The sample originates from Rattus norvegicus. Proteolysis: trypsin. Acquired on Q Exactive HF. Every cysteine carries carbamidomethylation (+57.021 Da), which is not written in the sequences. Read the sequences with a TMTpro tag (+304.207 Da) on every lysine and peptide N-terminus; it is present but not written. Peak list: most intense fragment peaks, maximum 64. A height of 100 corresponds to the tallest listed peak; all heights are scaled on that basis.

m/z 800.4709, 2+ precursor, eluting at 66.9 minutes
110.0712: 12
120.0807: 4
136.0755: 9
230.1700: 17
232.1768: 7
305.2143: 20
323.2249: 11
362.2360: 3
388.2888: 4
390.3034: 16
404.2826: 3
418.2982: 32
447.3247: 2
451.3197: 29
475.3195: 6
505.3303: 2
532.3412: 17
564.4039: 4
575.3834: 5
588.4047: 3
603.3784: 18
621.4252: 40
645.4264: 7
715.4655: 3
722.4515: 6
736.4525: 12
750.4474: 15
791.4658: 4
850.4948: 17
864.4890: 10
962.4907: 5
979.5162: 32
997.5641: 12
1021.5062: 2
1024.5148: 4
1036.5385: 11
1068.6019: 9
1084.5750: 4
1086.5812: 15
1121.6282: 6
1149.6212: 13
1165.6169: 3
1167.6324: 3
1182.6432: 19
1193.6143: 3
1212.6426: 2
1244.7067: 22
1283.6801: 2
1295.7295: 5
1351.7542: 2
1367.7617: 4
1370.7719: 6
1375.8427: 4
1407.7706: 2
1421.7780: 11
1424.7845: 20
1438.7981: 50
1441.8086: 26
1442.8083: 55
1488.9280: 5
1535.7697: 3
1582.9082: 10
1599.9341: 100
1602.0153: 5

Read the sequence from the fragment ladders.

The precursor ion (m/z 800.4709, charge 2+) has a neutral mass of 1598.927 Da.

y series, read from the C-terminus, beginning at water plus a proton (19.018):
y1 451.3197: +432.3019 = K(+304.21)
y2 564.4039: +113.0842 = L/I
y3 621.4252: +57.0213 = G
y4 736.4525: +115.0273 = D
y5 850.4948: +114.0423 = N
y6 997.5641: +147.0693 = F
y7 1068.6019: +71.0378 = A
y8 1182.6432: +114.0413 = N
Delta (MH+ - last y): 417.29 = L/I with the terminal +304.21

b-ion series, N-terminus onward, starting at 1.007 (a proton):
b1 418.2982: +417.2909 = L/I with the terminal +304.21
b2 532.3412: +114.0430 = N
b3 603.3784: +71.0372 = A
b4 750.4474: +147.0690 = F
b5 864.4890: +114.0416 = N
b6 979.5162: +115.0272 = D
b7 1036.5385: +57.0223 = G
b8 1149.6212: +113.0827 = L/I
Difference between MH+ less water and the last b ion: 432.30 = K(+304.21)

Peptide match INAFNDGLK; calc. mass 1598.928 Da. The ladders do not distinguish L from I.

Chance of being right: 99%
Ions assigned:
* 120.0807 = imm. F
* 305.2143 = cleaved tag
* 390.3034 = a1
* 418.2982 = b1
* 451.3197 = y1
* 532.3412 = b2
* 564.4039 = y2
* 575.3834 = a3
* 603.3784 = b3
* 621.4252 = y3
* 722.4515 = a4
* 736.4525 = y4
* 750.4474 = b4
* 791.4658 = parent-H2O++
* 850.4948 = y5
* 864.4890 = b5
* 962.4907 = b6-NH3
* 979.5162 = b6
* 997.5641 = y6
* 1036.5385 = b7
* 1068.6019 = y7
* 1121.6282 = a8
* 1149.6212 = b8
* 1165.6169 = y8-NH3
* 1182.6432 = y8
* 1599.9341 = parent